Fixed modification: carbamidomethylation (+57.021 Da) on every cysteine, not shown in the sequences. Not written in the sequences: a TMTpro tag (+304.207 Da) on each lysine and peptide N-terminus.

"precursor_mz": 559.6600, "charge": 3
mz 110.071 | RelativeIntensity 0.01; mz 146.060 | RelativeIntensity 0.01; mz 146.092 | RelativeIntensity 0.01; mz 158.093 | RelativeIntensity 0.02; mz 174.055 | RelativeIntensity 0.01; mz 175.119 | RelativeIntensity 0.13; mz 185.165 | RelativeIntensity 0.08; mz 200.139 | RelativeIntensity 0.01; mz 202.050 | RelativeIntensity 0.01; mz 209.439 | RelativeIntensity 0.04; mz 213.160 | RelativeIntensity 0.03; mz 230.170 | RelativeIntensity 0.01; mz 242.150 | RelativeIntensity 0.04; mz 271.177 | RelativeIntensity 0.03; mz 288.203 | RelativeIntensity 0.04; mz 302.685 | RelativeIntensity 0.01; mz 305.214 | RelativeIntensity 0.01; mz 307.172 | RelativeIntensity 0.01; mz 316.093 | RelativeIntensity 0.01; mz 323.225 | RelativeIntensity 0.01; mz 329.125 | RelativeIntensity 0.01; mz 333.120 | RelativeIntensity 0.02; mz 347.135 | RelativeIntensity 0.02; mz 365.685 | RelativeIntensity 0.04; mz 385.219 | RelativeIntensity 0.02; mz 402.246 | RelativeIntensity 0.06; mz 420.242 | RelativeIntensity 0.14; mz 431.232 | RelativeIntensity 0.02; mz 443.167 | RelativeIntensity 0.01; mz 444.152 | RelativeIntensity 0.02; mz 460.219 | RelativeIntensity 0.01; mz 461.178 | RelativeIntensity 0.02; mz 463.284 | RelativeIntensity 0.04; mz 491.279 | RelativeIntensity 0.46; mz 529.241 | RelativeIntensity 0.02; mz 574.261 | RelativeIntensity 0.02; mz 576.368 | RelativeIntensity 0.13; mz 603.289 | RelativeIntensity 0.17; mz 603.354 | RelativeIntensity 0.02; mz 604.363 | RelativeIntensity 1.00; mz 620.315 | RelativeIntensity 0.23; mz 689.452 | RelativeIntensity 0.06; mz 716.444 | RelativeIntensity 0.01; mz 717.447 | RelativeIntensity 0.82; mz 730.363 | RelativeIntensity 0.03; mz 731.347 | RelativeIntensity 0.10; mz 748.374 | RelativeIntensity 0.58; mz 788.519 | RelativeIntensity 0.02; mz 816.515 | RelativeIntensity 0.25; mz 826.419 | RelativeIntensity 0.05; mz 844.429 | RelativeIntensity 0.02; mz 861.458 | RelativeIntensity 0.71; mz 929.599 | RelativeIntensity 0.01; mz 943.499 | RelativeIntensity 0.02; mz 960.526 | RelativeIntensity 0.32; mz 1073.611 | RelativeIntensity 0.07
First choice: DALLVIQW(diox)NIR (0.90)
Modified residues: dioxidation on W8
Formula: C70[13C]7H126N18[15N]2O21
Calculated mass: 1675.9582 Da
Bonds covered: 10 of 10
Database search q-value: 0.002
Protein: Myosin heavy chain, cardiac muscle isoform isoform X3 (LOC103050634, A0A9F2QWV4)
Residues: 899-909
Protein's organism: Python bivittatus
Order taken from the database: none
Assigned peaks:
y1 175.119
y2 288.203
y3 402.246
y4 620.315
y5 748.374
y6 861.458
y6++ 431.232
y7 960.526
y8 1073.611
b1 420.242
b2 491.279
b3 604.363
b4 717.447
b5 816.515
b6 929.599
y1-NH3 158.093
y2-NH3 271.177
y3-NH3 385.219
y4-NH3 603.289
y5-NH3 731.347
y6-NH3 844.429
y7-NH3 943.499
a2 463.284
a3 576.368
a4 689.452
a5 788.519
int. LV-CO 185.165
int. LV 213.160
int. IQ 242.150
int. W(diox)N 333.120
int. QW(diox) 347.135
int. IQW(diox) 460.219
int. QW(diox)N 461.178
int. IQW(diox)N 574.261
intact tag 305.214

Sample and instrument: Species sampled: Python bivittatus. Experimental condition: material: heart ventricle tissue; mixed: pooled feeding timepoints (TMT multiplex). The digest was prepared with trypsin. The instrument was Q Exactive HF-X. Peaks come from MaxQuant's processed lists, in which most multiply charged fragments are given as 1+.